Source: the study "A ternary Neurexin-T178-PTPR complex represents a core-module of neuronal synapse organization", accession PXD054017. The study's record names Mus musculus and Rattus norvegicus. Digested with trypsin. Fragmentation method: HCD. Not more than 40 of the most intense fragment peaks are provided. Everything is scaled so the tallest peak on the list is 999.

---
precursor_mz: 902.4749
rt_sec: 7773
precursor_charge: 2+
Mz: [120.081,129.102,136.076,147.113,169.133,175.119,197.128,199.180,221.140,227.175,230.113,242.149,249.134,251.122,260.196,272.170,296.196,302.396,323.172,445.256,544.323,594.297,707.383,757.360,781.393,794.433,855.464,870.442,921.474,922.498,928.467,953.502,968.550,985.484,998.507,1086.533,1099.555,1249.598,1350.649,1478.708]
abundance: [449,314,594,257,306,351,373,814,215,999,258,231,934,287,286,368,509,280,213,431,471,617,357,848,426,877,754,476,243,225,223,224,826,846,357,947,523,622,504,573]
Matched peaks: 175.119 = y1 +R; 272.170 = y2 +P; 781.393 = y7; 928.467 = y8 +F; 985.484 = y9 +G; 1086.533 = y10 +T; 1249.598 = y11 +Y; 1350.649 = y12 +T; 1478.708 = y14 +GA; 227.175 = b2 +LL; 199.180 = a2; 230.113 = int. GAT; 120.081 = immonium F; 136.076 = immonium Y
Peptide call: LLVGATYTGFGSAFFPR (confidence 99%)
Mods: none
Calculated monoisotopic mass: 1802.9356 Da
Precursor error: -0.2 ppm
Share of listed intensity explained: 41%
Bond coverage: 10 of 16
Source protein: Plexin-D1 (Plxnd1, Q3UH93)
Position in protein: 209-225
Precursor neutral mass: 1802.935 Da
Order not shown by the fragments: G4-A5, G11-F15